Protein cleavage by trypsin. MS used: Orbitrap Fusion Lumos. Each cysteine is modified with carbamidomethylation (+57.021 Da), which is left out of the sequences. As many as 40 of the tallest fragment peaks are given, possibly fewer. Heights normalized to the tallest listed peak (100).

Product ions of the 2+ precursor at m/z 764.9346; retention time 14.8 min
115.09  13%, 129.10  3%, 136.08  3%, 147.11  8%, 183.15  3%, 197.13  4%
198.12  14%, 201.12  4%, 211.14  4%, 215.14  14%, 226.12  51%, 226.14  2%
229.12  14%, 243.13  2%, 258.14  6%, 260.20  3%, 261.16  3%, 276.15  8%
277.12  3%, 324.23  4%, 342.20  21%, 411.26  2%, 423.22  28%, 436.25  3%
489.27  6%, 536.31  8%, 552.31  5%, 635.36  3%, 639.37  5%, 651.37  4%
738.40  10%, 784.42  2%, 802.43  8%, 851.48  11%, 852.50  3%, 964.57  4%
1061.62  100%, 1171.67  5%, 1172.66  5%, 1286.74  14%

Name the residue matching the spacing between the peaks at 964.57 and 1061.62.
The gap comes to 97.05. The residue that fits is proline (P), residue mass 97.05.

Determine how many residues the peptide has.
13 residues long.

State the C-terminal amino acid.
Lysine [K].

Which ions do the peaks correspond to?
[(147.11, "y1 +K"), (260.20, "y2 +L"), (552.31, "y4 +EY"), (651.37, "y5 +V"), (738.40, "y6 +S"), (851.48, "y7 +L"), (964.57, "y8 +L"), (1061.62, "y9 +P"), (1286.74, "y11 +PQ"), (243.13, "b2 +EL"), (129.10, "y1-H2O"), (1171.67, "y10-H2O"), (1172.66, "y10-NH3"), (635.36, "y11-NH3(2+)"), (215.14, "a2"), (183.15, "int. LP-CO"), (198.12, "int. PQ-CO"), (201.12, "int. LS"), (211.14, "int. LP"), (226.12, "int. PQ"), (229.12, "int. VE"), (324.23, "int. PLL"), (411.26, "int. PLLS"), (436.25, "int. LPQP"), (639.37, "int. PLLSVE"), (136.08, "Imm-Y")]

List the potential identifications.
ELPQPLLSVEYLK, 99%